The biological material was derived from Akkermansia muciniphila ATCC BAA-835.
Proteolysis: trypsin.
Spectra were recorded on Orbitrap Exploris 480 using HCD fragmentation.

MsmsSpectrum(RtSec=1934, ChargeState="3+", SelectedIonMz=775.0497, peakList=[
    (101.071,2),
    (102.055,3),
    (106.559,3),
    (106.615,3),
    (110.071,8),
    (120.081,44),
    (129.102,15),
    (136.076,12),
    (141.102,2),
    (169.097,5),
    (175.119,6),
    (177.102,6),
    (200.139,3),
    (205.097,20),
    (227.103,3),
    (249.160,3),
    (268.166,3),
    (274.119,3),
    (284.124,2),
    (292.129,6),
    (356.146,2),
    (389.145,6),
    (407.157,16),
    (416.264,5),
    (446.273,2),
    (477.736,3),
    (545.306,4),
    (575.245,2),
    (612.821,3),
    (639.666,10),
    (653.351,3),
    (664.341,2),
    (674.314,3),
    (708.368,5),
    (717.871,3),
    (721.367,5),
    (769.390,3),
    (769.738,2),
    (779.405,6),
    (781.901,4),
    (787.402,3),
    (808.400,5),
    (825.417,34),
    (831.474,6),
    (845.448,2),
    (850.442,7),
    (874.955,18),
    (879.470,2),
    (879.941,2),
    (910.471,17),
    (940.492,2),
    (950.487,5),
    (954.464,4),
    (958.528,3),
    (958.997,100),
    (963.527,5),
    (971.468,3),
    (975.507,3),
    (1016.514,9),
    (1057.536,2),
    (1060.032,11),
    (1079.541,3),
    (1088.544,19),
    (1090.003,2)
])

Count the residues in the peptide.
Peptide length = 22 residues.

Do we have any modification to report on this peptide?
None to report.

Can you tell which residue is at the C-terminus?
Arginine, i.e. R.

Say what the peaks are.
y1 = 175.119 | y4 = 416.264 | y5 = 545.306 | y6 = 708.368 | y7 = 779.405 | y8 = 850.442 | y9 = 963.527 | y12^2 = 653.351 | y13^2 = 717.871 | y14^2 = 781.901 | y15^2 = 825.417 | y16^2 = 874.955 | y17^2 = 910.471 | y18^2 = 958.997 | y19^2 = 1016.514 | y20^2 = 1060.032 | y21^2 = 1088.544 | b2 = 205.097 | b3 = 292.129 | b4 = 407.157 | b6 = 575.245 | b7 = 674.314 | y18-NH3^2 = 950.487 | y21-H2O^2 = 1079.541 | b3-H2O = 274.119 | b4-H2O = 389.145 | a2 = 177.102 | int(PA-CO) = 141.102 | int(PA) = 169.097 | int(PAV) = 268.166 | int(DPA) = 284.124 | Q immonium = 101.071 | E immonium = 102.055 | F immonium = 120.081 | Y immonium = 136.076

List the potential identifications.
{"FGSDPAVSQERADIAAYEAAVR": "99%"}

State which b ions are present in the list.
b2, b3, b4, b6 and b7.

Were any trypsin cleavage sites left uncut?
The count is 1, after R11.